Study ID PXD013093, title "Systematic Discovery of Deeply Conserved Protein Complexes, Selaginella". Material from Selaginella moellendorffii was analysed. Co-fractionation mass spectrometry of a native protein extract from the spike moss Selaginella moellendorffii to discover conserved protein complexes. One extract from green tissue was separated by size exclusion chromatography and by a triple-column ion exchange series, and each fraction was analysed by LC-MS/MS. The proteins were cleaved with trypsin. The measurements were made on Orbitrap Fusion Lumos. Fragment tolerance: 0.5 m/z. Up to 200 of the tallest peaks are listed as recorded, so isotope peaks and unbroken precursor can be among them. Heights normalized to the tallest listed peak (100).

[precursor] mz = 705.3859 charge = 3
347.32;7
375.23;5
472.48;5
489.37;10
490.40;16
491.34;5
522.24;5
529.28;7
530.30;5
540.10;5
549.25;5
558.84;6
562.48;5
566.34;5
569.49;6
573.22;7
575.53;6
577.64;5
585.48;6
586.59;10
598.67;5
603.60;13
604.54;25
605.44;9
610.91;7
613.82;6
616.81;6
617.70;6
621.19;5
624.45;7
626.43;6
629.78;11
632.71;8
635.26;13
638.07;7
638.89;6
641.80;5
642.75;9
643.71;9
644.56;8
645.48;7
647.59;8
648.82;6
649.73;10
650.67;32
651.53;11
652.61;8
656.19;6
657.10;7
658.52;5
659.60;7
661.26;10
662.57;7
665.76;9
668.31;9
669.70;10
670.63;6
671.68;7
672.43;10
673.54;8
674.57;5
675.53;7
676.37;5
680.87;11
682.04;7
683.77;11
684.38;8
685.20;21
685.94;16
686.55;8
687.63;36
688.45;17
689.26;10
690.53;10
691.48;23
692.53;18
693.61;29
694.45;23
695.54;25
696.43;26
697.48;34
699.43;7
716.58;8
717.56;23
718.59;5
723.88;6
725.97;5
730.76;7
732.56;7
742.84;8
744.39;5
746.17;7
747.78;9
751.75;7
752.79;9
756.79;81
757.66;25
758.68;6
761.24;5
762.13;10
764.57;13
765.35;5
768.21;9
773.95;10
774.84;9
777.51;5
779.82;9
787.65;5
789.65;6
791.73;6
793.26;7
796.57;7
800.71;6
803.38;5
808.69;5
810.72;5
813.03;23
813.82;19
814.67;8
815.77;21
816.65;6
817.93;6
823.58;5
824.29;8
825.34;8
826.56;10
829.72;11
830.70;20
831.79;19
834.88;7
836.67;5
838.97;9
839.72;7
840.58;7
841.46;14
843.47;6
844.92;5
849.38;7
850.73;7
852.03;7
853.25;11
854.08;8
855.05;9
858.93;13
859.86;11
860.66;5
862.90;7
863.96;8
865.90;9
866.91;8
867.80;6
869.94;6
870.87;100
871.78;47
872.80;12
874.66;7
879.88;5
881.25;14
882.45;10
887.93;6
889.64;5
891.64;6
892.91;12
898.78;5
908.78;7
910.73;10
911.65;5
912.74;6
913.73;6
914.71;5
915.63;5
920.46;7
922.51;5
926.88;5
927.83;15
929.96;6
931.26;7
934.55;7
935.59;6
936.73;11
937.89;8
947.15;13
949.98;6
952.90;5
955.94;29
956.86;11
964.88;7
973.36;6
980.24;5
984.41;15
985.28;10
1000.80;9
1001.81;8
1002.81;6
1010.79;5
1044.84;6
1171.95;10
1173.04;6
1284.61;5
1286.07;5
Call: FGGIDILVNNAGLLLDPVHH - 99%
Theoretical neutral mass: 2113.1320 Da
Mass error: +1.8 ppm
Backbone bonds with an ion: 12 of 19
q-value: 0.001
Neutral mass: 2113.136 Da
Specificity: one end was not made by the enzyme
Annotated peaks: 489.37 is y4, 490.40 is b5, 491.34 is b5 iso1, 603.60 is b6, 604.54 is y5, 605.44 is y5 iso1, 650.67 is y12++, 716.58 is b7, 717.56 is y6, 718.59 is y6 iso1, 756.79 is y14++, 815.77 is b8, 816.65 is b8 iso1, 830.70 is y7, 870.87 is y16++, 955.94 is y18++, 984.41 is y19++, 1000.80 is y9